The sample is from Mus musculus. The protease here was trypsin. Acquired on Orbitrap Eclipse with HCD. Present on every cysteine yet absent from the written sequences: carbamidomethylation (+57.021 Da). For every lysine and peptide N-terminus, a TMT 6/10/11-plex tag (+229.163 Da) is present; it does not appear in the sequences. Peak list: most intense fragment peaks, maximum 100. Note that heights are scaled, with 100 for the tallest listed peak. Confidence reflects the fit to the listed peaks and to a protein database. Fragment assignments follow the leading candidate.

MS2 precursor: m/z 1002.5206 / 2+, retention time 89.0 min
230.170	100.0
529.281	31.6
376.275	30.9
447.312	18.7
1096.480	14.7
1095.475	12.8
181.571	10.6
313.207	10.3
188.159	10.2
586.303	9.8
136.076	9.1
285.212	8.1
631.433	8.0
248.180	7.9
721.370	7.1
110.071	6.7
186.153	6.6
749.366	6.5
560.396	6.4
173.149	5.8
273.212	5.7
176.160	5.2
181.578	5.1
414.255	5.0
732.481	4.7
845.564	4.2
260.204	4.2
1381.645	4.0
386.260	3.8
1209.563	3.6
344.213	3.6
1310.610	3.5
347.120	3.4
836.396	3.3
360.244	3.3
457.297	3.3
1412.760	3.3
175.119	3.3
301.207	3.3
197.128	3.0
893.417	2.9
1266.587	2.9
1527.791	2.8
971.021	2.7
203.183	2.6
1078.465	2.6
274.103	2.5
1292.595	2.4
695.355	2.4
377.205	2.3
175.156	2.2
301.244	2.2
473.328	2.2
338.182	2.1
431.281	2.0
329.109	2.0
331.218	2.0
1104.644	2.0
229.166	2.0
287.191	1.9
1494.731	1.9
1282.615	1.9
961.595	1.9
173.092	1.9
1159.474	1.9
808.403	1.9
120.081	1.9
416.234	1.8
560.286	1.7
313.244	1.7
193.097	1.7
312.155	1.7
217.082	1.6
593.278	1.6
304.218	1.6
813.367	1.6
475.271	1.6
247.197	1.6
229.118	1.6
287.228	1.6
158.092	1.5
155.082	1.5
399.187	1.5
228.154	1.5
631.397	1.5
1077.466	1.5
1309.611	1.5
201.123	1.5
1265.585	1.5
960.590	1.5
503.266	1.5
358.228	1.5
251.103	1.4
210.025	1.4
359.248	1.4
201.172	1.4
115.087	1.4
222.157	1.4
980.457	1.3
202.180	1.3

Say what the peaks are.
136.076 Y immonium
230.170 whole tag
359.248 y1-NH3
376.275 y1
377.205 b1
414.255 b2-CH4SO
447.312 y2
529.281 b3-CH4SO
560.396 y3
586.303 b4-CH4SO
593.278 b3
631.433 y4
732.481 y5
749.366 b5-CH4SO
813.367 b5
836.396 b6-CH4SO
845.564 y6
893.417 b7-CH4SO
960.590 y7
980.457 b8-CH4SO
1095.475 b9-CH4SO
1096.480 b9-CH4SO iso1
1104.644 y9
1159.474 b9
1309.611 b11-CH4SO

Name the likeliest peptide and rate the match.
M[Oxidation]TDGYSGSDLTALAK (high)

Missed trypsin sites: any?
It has none.

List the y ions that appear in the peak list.
y1, y2, y3, y4, y5, y6, y7 and y9.